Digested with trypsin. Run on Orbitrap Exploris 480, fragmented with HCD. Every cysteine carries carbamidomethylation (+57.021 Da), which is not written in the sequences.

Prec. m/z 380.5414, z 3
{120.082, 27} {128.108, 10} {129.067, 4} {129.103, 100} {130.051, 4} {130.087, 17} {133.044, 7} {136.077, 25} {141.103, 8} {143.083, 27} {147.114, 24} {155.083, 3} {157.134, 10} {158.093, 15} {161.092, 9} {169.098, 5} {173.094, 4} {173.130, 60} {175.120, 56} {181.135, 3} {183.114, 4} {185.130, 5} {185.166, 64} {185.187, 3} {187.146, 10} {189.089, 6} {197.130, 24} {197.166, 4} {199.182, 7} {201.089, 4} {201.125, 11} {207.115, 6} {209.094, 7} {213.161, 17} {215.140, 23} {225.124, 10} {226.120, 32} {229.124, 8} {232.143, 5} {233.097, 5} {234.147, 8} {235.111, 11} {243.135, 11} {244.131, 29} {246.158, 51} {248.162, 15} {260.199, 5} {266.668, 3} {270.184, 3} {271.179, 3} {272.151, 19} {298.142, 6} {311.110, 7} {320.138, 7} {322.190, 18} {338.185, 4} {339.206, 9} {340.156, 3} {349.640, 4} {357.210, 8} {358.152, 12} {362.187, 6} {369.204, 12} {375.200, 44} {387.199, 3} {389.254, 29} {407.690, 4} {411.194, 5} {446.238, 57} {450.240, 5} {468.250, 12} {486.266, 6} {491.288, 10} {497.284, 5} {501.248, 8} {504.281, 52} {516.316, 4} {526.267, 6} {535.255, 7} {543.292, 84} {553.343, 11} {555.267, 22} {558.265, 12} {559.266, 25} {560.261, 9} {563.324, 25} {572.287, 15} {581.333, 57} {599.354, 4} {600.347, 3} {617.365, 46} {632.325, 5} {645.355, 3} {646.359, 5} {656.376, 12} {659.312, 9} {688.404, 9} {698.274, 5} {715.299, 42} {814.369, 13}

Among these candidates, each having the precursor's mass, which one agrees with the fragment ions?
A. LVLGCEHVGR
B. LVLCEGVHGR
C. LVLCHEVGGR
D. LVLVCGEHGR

D
Matching the b and y ions to the spectrum gives 6 for A, 7 for B, 6 for C and 9 for D.

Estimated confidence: very high
What each peak is: imm(C(cam)) at 133.044, y1-NH3 at 158.093, y1 at 175.120, a2 at 185.166, b2 at 213.161, y2 at 232.143, y6-NH3²⁺ at 349.640, y6²⁺ at 358.152, y3 at 369.204, y7²⁺ at 407.690, y5 at 555.267, y6-NH3 at 698.274, y6 at 715.299, y7 at 814.369
Probable co-eluting peptide: ELDKLPAEAR, 3+, precursor 381.21. Ions: b2 at 243.135, y2 at 246.158, y3 at 375.200, y4 at 446.238, y5 at 543.292, y6 at 656.376